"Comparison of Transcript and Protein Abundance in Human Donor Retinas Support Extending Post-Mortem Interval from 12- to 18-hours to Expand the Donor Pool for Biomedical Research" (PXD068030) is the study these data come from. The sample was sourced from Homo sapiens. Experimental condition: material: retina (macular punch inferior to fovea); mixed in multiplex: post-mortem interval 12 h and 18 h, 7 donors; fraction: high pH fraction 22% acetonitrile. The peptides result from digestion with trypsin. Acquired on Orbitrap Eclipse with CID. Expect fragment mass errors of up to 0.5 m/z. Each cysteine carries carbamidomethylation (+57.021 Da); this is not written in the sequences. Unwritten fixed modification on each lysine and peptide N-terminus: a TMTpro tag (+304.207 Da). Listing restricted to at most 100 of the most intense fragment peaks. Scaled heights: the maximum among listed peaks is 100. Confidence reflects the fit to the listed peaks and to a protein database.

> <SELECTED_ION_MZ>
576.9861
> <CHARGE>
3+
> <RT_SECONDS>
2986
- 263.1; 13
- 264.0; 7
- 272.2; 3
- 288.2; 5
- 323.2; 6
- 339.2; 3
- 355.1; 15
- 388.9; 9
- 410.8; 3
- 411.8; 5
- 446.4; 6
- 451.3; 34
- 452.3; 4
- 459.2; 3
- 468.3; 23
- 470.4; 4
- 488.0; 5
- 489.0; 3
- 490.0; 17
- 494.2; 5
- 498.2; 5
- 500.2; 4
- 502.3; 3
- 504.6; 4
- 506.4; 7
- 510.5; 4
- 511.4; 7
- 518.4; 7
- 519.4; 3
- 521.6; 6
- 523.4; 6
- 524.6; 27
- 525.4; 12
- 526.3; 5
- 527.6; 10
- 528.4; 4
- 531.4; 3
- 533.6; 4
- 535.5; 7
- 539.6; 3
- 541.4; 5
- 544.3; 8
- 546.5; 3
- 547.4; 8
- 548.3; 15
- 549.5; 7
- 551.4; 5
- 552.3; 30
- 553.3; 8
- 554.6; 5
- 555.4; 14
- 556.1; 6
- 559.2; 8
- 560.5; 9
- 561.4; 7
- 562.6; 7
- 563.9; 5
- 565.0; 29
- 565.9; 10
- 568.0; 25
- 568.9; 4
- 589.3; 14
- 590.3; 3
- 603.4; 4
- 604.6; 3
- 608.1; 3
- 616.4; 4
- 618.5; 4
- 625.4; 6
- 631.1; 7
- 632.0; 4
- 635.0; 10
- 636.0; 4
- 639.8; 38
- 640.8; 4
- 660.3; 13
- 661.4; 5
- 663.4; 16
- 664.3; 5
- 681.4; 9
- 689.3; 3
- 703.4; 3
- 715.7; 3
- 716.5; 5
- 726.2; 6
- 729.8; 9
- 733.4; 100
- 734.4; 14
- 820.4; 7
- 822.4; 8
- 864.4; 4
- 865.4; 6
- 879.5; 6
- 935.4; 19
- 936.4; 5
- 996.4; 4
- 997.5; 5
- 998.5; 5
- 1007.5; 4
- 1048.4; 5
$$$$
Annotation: 451.3 = y1 +K, 552.3 = y2 +T, 681.4 = y3 +E, 547.4 = b2 +NQ, 660.3 = b3 +L, 820.4 = b4 +C, 935.4 = b5 +D, 468.3 = b5++, 1048.4 = b6 +L, 524.6 = b6++, 589.3 = b7++ +E, 639.8 = b8++ +T, 663.4 = y3-H2O, 388.9 = y4-H2O++, 452.3 = y1 isotope, 553.3 = y2 isotope, 661.4 = b3 isotope, 936.4 = b5 isotope
Candidates:
#1 NQLCDLETK | probable, 90%
Modified residues: only the fixed ones
Theoretical neutral mass: 1727.9373 Da
Mass error: -0.5 ppm
Explained intensity: 30%
Bond coverage: 7 of 8
Protein: DNA (cytosine-5)-methyltransferase 1 (DNMT1, P26358)
Protein positions: 59-67
Residues the ladder does not order: N1-Q2